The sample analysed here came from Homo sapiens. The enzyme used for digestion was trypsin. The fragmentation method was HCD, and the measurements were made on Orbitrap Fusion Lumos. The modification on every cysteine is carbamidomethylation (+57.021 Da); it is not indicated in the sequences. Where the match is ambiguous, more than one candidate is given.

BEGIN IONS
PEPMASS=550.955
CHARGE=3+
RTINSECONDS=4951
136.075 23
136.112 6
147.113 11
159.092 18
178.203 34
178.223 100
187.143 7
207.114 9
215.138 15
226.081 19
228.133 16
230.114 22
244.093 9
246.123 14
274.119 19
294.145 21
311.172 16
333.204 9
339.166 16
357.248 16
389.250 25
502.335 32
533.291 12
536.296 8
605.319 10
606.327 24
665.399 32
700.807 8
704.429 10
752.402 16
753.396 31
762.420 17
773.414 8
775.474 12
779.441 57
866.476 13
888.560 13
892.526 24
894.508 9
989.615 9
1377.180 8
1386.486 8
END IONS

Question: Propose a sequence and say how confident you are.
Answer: {"ENLESWLNYLK[+114.0429]K": "95%"}

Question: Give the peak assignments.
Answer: y1 (147.113); y2 (389.250); y3 (502.335); y4 (665.399); y4^2 (333.204); y5 (779.441); y6 (892.526); b2 (244.093); y5-17 (762.420); y11-18^2 (752.402); b2-18 (226.081); b3-18 (339.166); Y immonium (136.075); W immonium (159.092)

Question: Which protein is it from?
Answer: Guanine nucleotide-binding protein-like 3 (GNL3, Q9BVP2), residues 186 to 197.